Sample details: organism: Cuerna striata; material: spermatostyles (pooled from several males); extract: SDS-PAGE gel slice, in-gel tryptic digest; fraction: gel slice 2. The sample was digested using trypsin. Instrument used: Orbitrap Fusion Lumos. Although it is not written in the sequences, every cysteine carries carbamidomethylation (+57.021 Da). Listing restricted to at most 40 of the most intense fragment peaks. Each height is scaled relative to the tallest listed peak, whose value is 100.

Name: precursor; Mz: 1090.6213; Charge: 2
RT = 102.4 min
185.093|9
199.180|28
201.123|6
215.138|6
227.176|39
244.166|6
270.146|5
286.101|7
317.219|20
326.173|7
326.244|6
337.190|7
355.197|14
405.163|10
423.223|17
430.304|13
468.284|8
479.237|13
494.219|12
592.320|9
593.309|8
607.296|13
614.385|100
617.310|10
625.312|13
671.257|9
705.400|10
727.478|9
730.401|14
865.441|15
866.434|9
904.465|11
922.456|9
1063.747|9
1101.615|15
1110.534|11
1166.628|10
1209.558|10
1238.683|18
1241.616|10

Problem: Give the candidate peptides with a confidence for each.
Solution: ILVTSTDVIHSWTIPSIGIK
Estimated confidence: very strong, 99%

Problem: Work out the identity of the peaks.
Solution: [(185.093, "internal PS"), (199.180, "a2"), (201.123, "internal VT"), (215.138, "internal TI"), (227.176, "b2"), (317.219, "y3"), (326.244, "b3"), (355.197, "internal PSIG"), (405.163, "internal TSTD"), (430.304, "y4"), (468.284, "internal PSIGI"), (614.385, "y6"), (727.478, "y7"), (730.401, "b7"), (1101.615, "y10"), (1166.628, "b11"), (1238.683, "y11")]